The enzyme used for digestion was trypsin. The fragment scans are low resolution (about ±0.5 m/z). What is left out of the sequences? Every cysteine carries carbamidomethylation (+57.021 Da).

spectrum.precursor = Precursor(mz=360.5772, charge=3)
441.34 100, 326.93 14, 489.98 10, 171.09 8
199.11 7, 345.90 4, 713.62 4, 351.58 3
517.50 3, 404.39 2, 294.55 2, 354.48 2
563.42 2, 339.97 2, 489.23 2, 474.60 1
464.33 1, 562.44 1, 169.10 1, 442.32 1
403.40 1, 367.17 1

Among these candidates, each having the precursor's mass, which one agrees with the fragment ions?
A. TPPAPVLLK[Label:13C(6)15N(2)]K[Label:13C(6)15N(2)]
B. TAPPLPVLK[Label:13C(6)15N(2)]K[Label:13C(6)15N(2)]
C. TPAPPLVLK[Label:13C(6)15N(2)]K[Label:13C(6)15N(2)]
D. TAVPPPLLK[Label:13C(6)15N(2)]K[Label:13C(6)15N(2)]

A, i.e. TPPAPVLLK[Label:13C(6)15N(2)]K[Label:13C(6)15N(2)]. Matches among the b and y ions: 9 for A, 4 for B, 7 for C and 4 for D.

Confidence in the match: near certain
Assigned peaks:
| m/z | ion |
|---|---|
| 171.09 | a2 |
| 199.11 | b2 |
| 326.93 | y9(3+) |
| 404.39 | y3 |
| 441.34 | y8(2+) |
| 464.33 | b5 |
| 489.98 | y9(2+) |
| 517.50 | y4 |
| 563.42 | b6 |
| 713.62 | y6 |